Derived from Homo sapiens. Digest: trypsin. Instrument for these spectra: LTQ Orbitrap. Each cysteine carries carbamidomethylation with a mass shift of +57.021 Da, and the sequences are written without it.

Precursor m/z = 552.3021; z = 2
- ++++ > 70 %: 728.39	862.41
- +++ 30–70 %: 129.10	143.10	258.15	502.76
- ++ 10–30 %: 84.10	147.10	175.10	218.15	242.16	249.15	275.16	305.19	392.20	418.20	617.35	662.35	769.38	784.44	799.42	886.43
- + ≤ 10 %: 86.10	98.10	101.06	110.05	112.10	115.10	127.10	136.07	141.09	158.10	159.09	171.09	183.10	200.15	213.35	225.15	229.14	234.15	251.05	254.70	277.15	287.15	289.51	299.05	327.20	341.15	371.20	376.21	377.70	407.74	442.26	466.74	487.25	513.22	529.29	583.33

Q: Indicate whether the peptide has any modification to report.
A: Yes, it has methylation on K2.

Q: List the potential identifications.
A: VK[Methyl]AESAQASAK 90%

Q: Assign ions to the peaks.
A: y2 (218.15), y3 (305.19), y4 (376.21), b4 (442.26), y5-NH3 (487.25), y10 2+ (502.76), b5 (529.29), y7 (662.35), b7 (728.39), b8 (799.42), y9 (862.41)

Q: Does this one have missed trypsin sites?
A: None present.